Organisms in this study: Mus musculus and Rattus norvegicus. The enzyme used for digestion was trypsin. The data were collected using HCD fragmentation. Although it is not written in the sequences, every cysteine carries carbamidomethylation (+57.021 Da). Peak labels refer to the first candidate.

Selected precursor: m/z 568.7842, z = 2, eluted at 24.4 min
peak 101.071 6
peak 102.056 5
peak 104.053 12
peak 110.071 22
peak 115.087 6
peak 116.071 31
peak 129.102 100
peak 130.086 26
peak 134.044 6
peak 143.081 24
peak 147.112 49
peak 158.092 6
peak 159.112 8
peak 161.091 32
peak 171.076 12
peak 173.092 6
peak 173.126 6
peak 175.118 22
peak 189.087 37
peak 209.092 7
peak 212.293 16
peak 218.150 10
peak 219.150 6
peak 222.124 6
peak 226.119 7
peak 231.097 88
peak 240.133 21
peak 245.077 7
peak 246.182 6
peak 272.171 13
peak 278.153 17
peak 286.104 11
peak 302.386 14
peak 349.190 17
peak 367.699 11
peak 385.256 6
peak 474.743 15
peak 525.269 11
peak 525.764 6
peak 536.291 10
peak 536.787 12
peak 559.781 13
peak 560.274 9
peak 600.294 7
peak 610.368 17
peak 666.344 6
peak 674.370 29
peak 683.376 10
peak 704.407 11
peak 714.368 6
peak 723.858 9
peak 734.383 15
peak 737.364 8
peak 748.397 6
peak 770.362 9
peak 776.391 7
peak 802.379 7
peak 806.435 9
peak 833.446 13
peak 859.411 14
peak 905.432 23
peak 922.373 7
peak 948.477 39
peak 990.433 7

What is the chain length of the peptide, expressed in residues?
The peptide is 10 residues long.

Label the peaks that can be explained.
* 147.112 = y1 +K
* 278.153 = y2 +M
* 349.190 = y3 +A
* 704.407 = y6 +NKI
* 833.446 = y7 +E
* 948.477 = y8 +D
* 474.743 = y8^2
* 525.269 = y9^2 +T
* 189.087 = b2 +ST
* 859.411 = b8
* 129.102 = y1-18
* 130.086 = y1-17
* 171.076 = b2-18
* 286.104 = b3-18
* 770.362 = b7-18
* 161.091 = a2
* 559.781 = precursor-18^2
* 560.274 = precursor-17^2
* 102.056 = imm E
* 104.053 = imm M
* 525.764 = y9^2+i

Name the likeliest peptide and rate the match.
STDENKIAMK
Posterior probability: 0.99
Other candidates: none close